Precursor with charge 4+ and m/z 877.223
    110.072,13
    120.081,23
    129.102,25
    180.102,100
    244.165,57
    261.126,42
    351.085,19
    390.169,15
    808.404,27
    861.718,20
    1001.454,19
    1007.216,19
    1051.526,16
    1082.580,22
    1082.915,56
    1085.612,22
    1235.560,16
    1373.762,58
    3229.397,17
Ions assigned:
| m/z | ion |
|---|---|
| 1373.76 | y13 |
| 244.17 | y2 |
| 1082.92 | y29+++ 13C |
| 261.13 | b2 |
| 129.10 | y1-H2O |
| 1082.58 | y29+++ |
| 390.17 | b3 |
| 110.07 | immonium H |
Sequences that fit:
- LM[Oxidation]EVNENILHQPSLLQEKPSTEGYIAVVLPK, 0.60

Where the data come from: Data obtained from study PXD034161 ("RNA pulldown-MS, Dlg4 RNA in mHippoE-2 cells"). Biological source: Mus musculus. The study seeks RNA-binding proteins that prefer m6A-modified RNA, using a biotinylated RNA bait from a known m6A site in the Dlg4 (PSD-95) mRNA 3'-UTR. Lysates of a mouse hippocampal cell line were pulled down with m6A-RNA, unmodified A-RNA or no RNA, and the eluates were compared by proteomics. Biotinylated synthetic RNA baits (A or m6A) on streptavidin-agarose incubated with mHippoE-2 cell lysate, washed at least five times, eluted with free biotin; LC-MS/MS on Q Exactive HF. Experimental condition: strain: mHippoE-2; material: hippocampal cell line lysate; extract: RNA pulldown, streptavidin-agarose, biotin elution. Proteolytic enzyme: trypsin. Source instrument: Q Exactive HF.